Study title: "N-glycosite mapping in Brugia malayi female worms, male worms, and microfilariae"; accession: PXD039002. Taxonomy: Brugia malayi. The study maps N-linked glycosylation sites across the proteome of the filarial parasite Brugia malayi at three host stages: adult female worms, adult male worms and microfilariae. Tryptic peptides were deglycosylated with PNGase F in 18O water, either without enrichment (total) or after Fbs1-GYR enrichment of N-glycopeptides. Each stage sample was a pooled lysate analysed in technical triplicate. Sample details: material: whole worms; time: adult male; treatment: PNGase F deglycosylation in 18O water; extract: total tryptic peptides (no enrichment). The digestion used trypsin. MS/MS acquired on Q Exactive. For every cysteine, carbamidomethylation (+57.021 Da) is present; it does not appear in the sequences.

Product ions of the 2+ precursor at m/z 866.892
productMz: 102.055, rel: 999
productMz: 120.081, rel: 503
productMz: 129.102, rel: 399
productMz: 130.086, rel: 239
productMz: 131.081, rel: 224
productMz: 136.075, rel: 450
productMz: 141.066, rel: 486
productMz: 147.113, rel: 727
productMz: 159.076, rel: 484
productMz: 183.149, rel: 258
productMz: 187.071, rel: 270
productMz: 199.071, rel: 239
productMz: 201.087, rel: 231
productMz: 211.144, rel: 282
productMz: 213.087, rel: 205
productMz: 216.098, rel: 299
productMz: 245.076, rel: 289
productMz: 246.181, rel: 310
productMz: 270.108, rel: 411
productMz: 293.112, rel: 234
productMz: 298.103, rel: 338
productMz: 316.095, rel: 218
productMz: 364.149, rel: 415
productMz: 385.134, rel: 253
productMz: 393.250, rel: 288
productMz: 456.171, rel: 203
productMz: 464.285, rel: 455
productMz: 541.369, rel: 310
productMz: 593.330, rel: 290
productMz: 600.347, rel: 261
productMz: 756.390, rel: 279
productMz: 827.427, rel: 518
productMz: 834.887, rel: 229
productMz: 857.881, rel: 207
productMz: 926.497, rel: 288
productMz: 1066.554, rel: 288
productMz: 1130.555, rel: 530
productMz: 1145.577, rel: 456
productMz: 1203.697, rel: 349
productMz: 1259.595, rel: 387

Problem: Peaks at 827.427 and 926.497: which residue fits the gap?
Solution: The difference is 99.070, which corresponds to valine (V), residue mass 99.068.

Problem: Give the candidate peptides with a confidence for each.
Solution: GTEDAEGM(+15.99)VAYEAFVK
Chance of being right: 99%

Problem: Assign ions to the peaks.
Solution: 102.055 imm. E; 147.113 y1; 1130.555 y10; 827.427 y7; 120.081 imm. F; 141.066 b2-H2O; 159.076 b2; 464.285 y4; 136.075 imm. Y; 364.149 internal AYE; 270.108 b3-H2O; 129.102 y1-H2O; 1259.595 y11; 246.181 y2; 593.330 y5; 245.076 internal ED; 393.250 y3; 926.497 y8; 1066.554 y10-CH4SO; 756.390 y6; 187.071 internal DA; 385.134 b4-H2O; 130.086 y1-NH3; 293.112 internal YE; 201.087 internal AE; 834.887 parent-CH4SO++; 131.081 a2; 857.881 parent-H2O++; 456.171 b5-H2O